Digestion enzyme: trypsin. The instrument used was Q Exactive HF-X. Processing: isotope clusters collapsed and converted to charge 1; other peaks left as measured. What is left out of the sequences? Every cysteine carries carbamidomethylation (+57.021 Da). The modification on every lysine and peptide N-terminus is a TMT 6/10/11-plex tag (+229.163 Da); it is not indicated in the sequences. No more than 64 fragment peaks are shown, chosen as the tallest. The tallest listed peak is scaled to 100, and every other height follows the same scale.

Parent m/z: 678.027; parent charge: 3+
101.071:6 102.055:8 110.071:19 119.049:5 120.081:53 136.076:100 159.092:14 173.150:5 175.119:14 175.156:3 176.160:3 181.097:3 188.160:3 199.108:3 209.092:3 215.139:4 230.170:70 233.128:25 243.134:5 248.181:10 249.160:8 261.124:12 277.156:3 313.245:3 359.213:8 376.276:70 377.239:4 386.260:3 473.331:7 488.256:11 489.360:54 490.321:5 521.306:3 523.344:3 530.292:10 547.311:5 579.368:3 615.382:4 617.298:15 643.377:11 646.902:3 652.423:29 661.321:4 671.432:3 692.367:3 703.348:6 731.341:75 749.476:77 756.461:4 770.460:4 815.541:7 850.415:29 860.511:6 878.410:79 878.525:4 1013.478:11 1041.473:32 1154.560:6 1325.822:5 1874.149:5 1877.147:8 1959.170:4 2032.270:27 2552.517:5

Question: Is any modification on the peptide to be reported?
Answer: None.

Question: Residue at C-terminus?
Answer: K, lysine.

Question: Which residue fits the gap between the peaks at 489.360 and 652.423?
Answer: The residue matching the gap of 163.063 is tyrosine (Y), residue mass 163.063.

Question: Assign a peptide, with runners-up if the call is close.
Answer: EEENFYLEPYLK
Confidence: 99%

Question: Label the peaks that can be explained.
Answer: 102.055 [Imm-E]; 120.081 [Imm-F]; 136.076 [Imm-Y]; 215.139 [int(LE-CO)]; 230.170 [intact tag]; 233.128 [int(PY-CO)]; 243.134 [int(LE)]; 249.160 [int(YL-CO)]; 261.124 [int(PY)]; 277.156 [int(YL)]; 359.213 [b1]; 376.276 [y1]; 488.256 [b2]; 489.360 [y2]; 617.298 [b3]; 652.423 [y3]; 703.348 [a4]; 731.341 [b4]; 749.476 [y4]; 850.415 [a5]; 860.511 [y5-H2O]; 878.410 [b5]; 878.525 [y5]; 1013.478 [a6]; 1041.473 [b6]; 1154.560 [b7]

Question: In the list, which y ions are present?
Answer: y1, y2, y3, y4 and y5.

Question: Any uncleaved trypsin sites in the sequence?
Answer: Zero missed sites.

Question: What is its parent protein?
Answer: Cytochrome b-c1 complex subunit 7 (UQCRB, P14927), residues 85 to 96.